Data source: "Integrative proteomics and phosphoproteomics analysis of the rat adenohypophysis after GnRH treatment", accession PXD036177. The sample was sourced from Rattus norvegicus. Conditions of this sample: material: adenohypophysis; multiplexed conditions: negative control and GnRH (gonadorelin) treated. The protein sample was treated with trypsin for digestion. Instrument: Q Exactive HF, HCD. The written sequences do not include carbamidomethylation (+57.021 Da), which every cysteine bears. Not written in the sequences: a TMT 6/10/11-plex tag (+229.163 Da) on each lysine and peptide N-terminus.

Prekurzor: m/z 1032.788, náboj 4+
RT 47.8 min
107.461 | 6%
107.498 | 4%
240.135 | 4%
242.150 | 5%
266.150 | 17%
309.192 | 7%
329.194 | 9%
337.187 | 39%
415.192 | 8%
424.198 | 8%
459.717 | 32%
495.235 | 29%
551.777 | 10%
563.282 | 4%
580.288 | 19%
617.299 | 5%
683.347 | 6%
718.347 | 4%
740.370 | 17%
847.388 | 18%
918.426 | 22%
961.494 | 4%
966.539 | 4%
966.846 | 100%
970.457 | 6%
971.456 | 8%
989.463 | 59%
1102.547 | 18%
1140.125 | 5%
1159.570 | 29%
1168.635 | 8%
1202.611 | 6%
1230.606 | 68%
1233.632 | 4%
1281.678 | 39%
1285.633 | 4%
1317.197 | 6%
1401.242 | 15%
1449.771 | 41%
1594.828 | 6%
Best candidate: EEETEAAIGAPPAAPEGPETKPVLMALTEGPGAEGPR (confidence 99%)
Share of listed intensity explained: 81% | Backbone bonds with an ion: 19 of 36 | Precursor neutral mass: 4127.123 Da | Residues the ladder does not order: E1-E3, P12-A13, P15-E16, P18-K21, P22-L24, M25-L27, T28-E29, P31-E34, G35-R37
Ion assignments:
240.135	int PAA
242.150	int AIG
266.150	int APP
329.194	y3
337.187	int APPA
563.282	int PPAAPE
617.299	b3
683.347	y7
718.347	b4
740.370	y8
847.388	b5
918.426	b6
966.846	y27+++
970.457	y10
971.456	b7-H2O
989.463	b7
1102.547	b8
1140.125	y20++
1159.570	b9
1168.635	y21++
1202.611	a10
1230.606	b10
1281.678	y23++
1285.633	y13
1317.197	y24++
1401.242	y26++
1449.771	y27++
1594.828	y16